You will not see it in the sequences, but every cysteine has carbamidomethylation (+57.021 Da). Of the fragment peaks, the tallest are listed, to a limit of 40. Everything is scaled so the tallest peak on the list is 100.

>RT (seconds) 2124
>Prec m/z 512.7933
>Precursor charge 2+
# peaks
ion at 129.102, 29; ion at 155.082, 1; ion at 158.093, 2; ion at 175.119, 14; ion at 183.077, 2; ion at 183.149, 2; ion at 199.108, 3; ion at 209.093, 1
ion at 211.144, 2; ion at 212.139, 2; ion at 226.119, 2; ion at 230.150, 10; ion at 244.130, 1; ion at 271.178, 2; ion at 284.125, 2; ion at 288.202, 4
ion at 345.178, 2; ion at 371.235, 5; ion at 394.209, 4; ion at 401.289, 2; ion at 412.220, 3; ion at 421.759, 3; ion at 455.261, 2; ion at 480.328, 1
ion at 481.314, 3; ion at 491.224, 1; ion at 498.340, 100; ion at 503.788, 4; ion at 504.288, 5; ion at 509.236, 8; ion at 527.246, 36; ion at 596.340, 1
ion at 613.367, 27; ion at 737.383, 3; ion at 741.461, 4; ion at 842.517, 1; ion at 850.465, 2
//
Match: [Gln->pyro-Glu]-QATKDPLLR
Confidence: firm, 99%
Elemental formula: C45H77N13O14 | Bond coverage: 7 of 8 | Organism: Homo sapiens | Observed mass: 1023.572 Da | Order not shown by the fragments: Q1-A2
Marked peaks: a(2)+ = 155.082, y(1)-NH3+ = 158.093, y(1)+ = 175.119, b(2)+ = 183.077, internal PL-CO = 183.149, internal PL = 211.144, internal TK-H2O = 212.139, internal TK = 230.150, internal KD = 244.130, y(2)-NH3+ = 271.178, b(3)+ = 284.125, y(2)+ = 288.202, internal TKD = 345.178, y(6)++ = 371.235, b(4)-H2O+ = 394.209, y(3)+ = 401.289, b(4)+ = 412.220, y(7)++ = 421.759, y(4)-H2O+ = 480.328, y(4)-NH3+ = 481.314, y(4)+ = 498.340, prec-H2O++ = 503.788, prec-H2O++ 13C = 504.288, b(5)-H2O+ = 509.236, b(5)+ = 527.246, y(5)-NH3+ = 596.340, y(5)+ = 613.367, b(7)+ = 737.383, y(6)+ = 741.461, y(7)+ = 842.517, b(8)+ = 850.465

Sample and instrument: Sample source (organism): Homo sapiens. The enzyme used for digestion was trypsin. Fragmentation = HCD.